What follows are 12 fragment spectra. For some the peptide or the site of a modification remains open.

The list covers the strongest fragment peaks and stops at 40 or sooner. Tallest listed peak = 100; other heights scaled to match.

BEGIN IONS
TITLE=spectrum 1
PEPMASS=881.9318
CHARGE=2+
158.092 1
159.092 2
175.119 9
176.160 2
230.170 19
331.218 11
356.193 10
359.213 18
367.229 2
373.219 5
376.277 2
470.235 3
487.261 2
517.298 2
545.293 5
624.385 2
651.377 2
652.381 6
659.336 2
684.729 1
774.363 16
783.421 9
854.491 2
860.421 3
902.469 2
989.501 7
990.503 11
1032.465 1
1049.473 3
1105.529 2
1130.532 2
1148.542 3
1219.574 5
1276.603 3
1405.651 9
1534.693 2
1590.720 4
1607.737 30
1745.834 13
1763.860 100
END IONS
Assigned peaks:
| m/z | ion |
|---|---|
| 175.119 | y1 +R |
| 373.219 | y3 +PT |
| 487.261 | y4 +N |
| 902.469 | y8 |
| 989.501 | y9 +S |
| 359.213 | b1 +(+229.16)-E |
| 545.293 | b2 +W |
| 659.336 | b3 +N |
| 774.363 | b4 +D |
| 1049.473 | b7 +STS |
| 1148.542 | b8 +V |
| 1276.603 | b9 +Q |
| 158.092 | y1-NH3 |
| 356.193 | y3-NH3 |
| 470.235 | y4-NH3 |
| 1130.532 | b8-H2O |
| 331.218 | a1 |
| 517.298 | a2 |
| 159.092 | Imm-W |
| 230.170 | whole tag |
Possible peptides:
1. (+229.16)-EWNDSTSVQNPTR [0.99]
Molecular formula: C71[13C]4H116N21[15N]O27
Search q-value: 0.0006

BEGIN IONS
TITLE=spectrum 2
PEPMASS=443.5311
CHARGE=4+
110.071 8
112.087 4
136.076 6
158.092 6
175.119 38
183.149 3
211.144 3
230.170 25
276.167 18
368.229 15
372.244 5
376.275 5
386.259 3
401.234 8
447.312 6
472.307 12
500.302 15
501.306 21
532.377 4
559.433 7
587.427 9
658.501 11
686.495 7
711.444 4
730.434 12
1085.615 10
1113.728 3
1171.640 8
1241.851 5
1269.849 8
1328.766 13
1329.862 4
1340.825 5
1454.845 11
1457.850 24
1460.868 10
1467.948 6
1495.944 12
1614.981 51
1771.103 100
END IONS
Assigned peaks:
| m/z | ion |
|---|---|
| 175.119 | y1 +R |
| 276.167 | y2 +T |
| 1085.615 | y7 |
| 587.427 | b1 +(+229.16)-K(+229.16) |
| 686.495 | b2 +V |
| 1269.849 | b5 +PEK(+229.16) |
| 1495.944 | b7 +PE |
| 158.092 | y1-NH3 |
| 559.433 | a1 |
| 658.501 | a2 |
| 1241.851 | a5 |
| 1467.948 | a7 |
| 1771.103 | prec |
| 112.087 | Imm-R-NH3 |
| 230.170 | whole tag |
Possible peptides:
1. (+229.16)-K(+229.16)VPEK(+229.16)PETR [0.99]
Molecular formula: C71[13C]12H142N17[15N]3O21
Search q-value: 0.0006

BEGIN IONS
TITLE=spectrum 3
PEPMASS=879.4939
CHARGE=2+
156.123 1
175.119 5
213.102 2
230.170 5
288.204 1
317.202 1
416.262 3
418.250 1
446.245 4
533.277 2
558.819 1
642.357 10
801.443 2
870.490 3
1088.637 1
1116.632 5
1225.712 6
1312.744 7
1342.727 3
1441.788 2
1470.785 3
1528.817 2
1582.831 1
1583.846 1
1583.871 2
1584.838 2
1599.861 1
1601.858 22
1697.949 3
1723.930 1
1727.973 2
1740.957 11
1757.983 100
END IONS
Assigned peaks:
| m/z | ion |
|---|---|
| 175.119 | y1 +R |
| 288.204 | y2 +L |
| 416.262 | y3 +Q |
| 642.357 | y5 +PE |
| 1225.712 | y8 +PK(+229.16)E |
| 1312.744 | y9 +S |
| 1441.788 | y10 +E |
| 317.202 | b1 +(+229.16)-S |
| 446.245 | b2 +E |
| 533.277 | b3 +S |
| 1116.632 | b6 +PK(+229.16)E |
| 558.819 | b6++ |
| 1342.727 | b8 +PE |
| 1470.785 | b9 +Q |
| 1583.871 | b10 +L |
| 418.250 | a2 |
| 1088.637 | a6 |
| 870.490 | prec-H2O++ |
| 1757.983 | prec |
| 230.170 | whole tag |
Possible peptides:
1. (+229.16)-SESPK(+229.16)EPEQLR [0.99]
Molecular formula: C70[13C]8H130N18[15N]2O25
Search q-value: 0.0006

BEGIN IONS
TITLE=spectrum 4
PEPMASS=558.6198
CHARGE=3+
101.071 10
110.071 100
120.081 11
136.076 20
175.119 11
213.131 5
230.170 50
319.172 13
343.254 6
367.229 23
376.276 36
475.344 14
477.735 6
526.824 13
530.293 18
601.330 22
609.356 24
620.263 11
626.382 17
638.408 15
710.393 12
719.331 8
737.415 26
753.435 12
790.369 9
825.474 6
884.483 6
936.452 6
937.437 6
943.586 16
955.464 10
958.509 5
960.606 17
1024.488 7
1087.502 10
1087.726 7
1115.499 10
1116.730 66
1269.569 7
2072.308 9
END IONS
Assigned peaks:
| m/z | ion |
|---|---|
| 175.119 | y1 +R |
| 319.172 | y3 +SG |
| 620.263 | y6 +GED |
| 719.331 | y7 +V |
| 790.369 | y8 +A |
| 937.437 | y9 +F |
| 343.254 | b1 +(+229.16)-L |
| 609.356 | b3 +EH |
| 737.415 | b4 +Q |
| 884.483 | b5 +F |
| 101.071 | Imm-Q |
| 110.071 | Imm-H |
| 120.081 | Imm-F |
| 230.170 | whole tag |
Possible peptides:
1. (+229.16)-LEHQFAVGEDSGR [0.99]
Molecular formula: C69[13C]4H113N20[15N]O24
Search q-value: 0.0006

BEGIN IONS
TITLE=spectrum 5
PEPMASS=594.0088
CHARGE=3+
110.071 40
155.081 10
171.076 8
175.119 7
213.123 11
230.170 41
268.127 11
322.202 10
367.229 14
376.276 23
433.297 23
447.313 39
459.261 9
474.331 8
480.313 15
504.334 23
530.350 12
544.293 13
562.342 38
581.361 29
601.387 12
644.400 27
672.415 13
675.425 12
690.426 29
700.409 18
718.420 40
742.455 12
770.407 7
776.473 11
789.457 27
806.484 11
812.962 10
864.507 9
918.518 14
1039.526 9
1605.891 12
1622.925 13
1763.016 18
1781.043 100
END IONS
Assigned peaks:
| m/z | ion |
|---|---|
| 376.276 | y1 +K(+229.16) |
| 447.313 | y2 +A |
| 562.342 | y3 +D |
| 675.425 | y4 +L |
| 776.473 | y5 +T |
| 367.229 | b1 +(+229.16)-H |
| 480.313 | b2 +L |
| 581.361 | b3 +T |
| 718.420 | b4 +H |
| 789.457 | b5 +A |
| 459.261 | b6++ +Q |
| 700.409 | b4-H2O |
| 544.293 | b8-H2O++ |
| 690.426 | a4 |
| 110.071 | Imm-H |
| 230.170 | whole tag |
Possible peptides:
1. (+229.16)-HLTHAQSTLDAK(+229.16) [0.99]
Molecular formula: C72[13C]8H132N20[15N]2O23
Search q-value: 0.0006

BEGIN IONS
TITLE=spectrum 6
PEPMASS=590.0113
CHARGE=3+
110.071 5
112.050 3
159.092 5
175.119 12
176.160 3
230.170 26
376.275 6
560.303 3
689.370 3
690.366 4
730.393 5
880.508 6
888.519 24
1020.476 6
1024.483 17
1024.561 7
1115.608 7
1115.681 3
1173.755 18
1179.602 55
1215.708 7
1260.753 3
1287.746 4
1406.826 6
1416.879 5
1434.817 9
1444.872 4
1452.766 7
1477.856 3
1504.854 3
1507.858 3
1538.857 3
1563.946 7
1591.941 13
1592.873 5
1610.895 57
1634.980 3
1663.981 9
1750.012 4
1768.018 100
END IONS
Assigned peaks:
| m/z | ion |
|---|---|
| 880.508 | y7 |
| 888.519 | b4 |
| 1444.872 | b8 |
| 1591.941 | b9 +F |
| 1416.879 | a8 |
| 1563.946 | a9 |
| 1768.018 | prec |
| 230.170 | whole tag |
Possible peptides:
1. (+229.16)-GK(+229.16)EDAGK(+229.16)AFAS [0.90]
Molecular formula: C70[13C]12H133N16[15N]3O23
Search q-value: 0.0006

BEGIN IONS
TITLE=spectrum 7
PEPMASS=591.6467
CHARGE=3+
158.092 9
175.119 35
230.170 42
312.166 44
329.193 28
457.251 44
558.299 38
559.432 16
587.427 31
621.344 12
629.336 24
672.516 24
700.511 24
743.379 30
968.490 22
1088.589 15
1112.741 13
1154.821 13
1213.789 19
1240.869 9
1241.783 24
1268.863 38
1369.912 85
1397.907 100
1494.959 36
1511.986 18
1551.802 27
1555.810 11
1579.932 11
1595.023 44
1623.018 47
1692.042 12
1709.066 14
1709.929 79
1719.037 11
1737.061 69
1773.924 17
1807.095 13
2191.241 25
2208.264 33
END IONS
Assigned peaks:
| m/z | ion |
|---|---|
| 175.119 | y1 +R |
| 621.344 | b3 +(+229.16)-IYD |
| 158.092 | y1-NH3 |
| 1088.589 | y7-CH4SO |
| 230.170 | whole tag |
Possible peptides:
1. (+229.16)-IYDTQK(+229.16)EM(+15.99)DR [0.60]
2. something unlisted [0.40]

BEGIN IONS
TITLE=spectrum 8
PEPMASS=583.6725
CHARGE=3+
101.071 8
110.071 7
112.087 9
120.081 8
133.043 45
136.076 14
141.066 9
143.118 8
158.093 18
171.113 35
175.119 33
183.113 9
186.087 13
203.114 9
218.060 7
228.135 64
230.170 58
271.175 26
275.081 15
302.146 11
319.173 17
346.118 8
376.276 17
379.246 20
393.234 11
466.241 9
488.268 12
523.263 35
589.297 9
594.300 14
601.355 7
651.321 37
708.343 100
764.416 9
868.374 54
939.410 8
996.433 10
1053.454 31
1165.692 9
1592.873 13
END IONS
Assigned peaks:
| m/z | ion |
|---|---|
| 175.119 | y1 +R |
| 379.246 | y4++ +QK(+229.16)P |
| 393.234 | b1 +(+229.16)-Y |
| 764.416 | b6 |
| 158.093 | y1-NH3 |
| 101.071 | Imm-Q |
| 112.087 | Imm-R-NH3 |
| 136.076 | Imm-Y |
| 230.170 | whole tag |
Possible peptides:
1. (+229.16)-YVGTGGIDQK(+229.16)PR [0.90]
Molecular formula: C72[13C]8H131N19[15N]2O22
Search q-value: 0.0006

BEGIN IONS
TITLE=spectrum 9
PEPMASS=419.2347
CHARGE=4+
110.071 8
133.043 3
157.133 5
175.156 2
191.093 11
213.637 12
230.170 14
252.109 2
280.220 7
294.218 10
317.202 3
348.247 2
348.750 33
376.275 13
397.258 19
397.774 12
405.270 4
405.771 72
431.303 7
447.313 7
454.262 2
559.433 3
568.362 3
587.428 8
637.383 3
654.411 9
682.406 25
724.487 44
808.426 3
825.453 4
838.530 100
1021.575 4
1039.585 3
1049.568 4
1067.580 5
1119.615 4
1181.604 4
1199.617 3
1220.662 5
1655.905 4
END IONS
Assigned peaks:
| m/z | ion |
|---|---|
| 376.275 | y1 +K(+229.16) |
| 447.313 | y2 +A |
| 1119.615 | y7 |
| 1220.662 | y8 +T |
| 317.202 | b1 +(+229.16)-S |
| 454.262 | b2 +H |
| 825.453 | b5 +TNR |
| 1067.580 | b7 +LE |
| 808.426 | b5-NH3 |
| 1049.568 | b7-H2O |
| 1039.585 | a7 |
| 110.071 | Imm-H |
| 133.043 | Imm-C(cam) |
| 230.170 | whole tag |
Possible peptides:
1. (+229.16)-SHTNRLEC(+57.02)AK(+229.16) [0.90]
Molecular formula: C64[13C]8H122N20[15N]2O21S
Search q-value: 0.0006

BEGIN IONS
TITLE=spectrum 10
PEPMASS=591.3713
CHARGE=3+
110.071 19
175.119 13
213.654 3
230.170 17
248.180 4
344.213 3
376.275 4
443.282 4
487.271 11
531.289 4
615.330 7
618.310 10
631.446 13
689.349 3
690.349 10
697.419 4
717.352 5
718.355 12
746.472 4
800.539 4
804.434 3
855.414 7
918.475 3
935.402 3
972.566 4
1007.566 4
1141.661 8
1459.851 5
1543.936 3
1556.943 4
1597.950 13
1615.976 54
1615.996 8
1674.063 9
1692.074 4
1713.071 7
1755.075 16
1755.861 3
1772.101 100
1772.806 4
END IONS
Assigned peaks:
| m/z | ion |
|---|---|
| 175.119 | y1 +R |
| 631.446 | y3 +VK(+229.16) |
| 746.472 | y4 +D |
| 972.566 | y6 +PE |
| 344.213 | b1 +(+229.16)-N |
| 443.282 | b2 +V |
| 800.539 | b3 +K(+229.16) |
| 1141.661 | b6 +PED |
| 1772.101 | prec |
| 230.170 | whole tag |
Possible peptides:
1. (+229.16)-NVK(+229.16)PEDVK(+229.16)R [0.90]
Molecular formula: C70[13C]12H141N18[15N]3O21
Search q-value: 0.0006

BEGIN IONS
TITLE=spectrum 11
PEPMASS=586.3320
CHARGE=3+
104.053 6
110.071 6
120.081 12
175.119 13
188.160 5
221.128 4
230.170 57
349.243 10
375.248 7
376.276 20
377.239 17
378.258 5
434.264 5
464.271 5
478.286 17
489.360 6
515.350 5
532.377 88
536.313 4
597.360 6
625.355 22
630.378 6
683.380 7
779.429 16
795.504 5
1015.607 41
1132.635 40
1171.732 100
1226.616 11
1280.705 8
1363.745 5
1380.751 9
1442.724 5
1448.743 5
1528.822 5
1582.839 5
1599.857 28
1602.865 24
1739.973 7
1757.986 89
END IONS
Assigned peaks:
| m/z | ion |
|---|---|
| 175.119 | y1 +R |
| 532.377 | y2 +K(+229.16) |
| 1132.635 | y8 |
| 1380.751 | y10 +TF |
| 377.239 | b1 +(+229.16)-F |
| 478.286 | b2 +T |
| 625.355 | b3 +F |
| 779.429 | b5 +PG |
| 515.350 | y2-NH3 |
| 630.378 | y3-NH3 |
| 349.243 | a1 |
| 597.360 | a3 |
| 104.053 | Imm-M |
| 120.081 | Imm-F |
| 230.170 | whole tag |
Possible peptides:
1. (+229.16)-FTFPGMSLDK(+229.16)R [0.99]
Molecular formula: C75[13C]8H131N17[15N]2O20S
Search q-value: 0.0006

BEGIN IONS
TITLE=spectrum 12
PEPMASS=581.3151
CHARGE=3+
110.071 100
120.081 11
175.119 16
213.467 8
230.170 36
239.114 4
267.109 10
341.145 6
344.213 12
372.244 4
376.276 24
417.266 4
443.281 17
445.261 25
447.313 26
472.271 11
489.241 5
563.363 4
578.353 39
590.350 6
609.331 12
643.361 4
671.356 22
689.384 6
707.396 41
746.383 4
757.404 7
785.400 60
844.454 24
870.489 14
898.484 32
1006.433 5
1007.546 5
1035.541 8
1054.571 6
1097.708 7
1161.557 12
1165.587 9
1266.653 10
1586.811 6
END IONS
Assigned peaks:
| m/z | ion |
|---|---|
| 376.276 | y1 +K(+229.16) |
| 447.313 | y2 +A |
| 578.353 | y3 +M |
| 707.396 | y4 +E |
| 844.454 | y5 +H |
| 344.213 | b1 +(+229.16)-N |
| 445.261 | b2 +T |
| 671.356 | b4 +PE |
| 785.400 | b5 +N |
| 898.484 | b6 +L |
| 1035.541 | b7 +H |
| 689.384 | y4-H2O |
| 417.266 | a2 |
| 643.361 | a4 |
| 757.404 | a5 |
| 870.489 | a6 |
| 1007.546 | a7 |
| 239.114 | internal-HE-CO |
| 267.109 | internal-HE |
| 341.145 | internal-PEN |
| 110.071 | Imm-H |
| 230.170 | whole tag |
Possible peptides:
1. (+229.16)-NTPENLHEMAK(+229.16) [0.99]
Molecular formula: C69[13C]8H126N18[15N]2O23S
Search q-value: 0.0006

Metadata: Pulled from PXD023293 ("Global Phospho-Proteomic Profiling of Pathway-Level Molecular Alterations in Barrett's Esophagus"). Derived from Homo sapiens. Proteolysis: trypsin. The instrument used was Q Exactive HF-X. Fragment m/z values are singly charged equivalents where a charge could be assigned, and as recorded otherwise.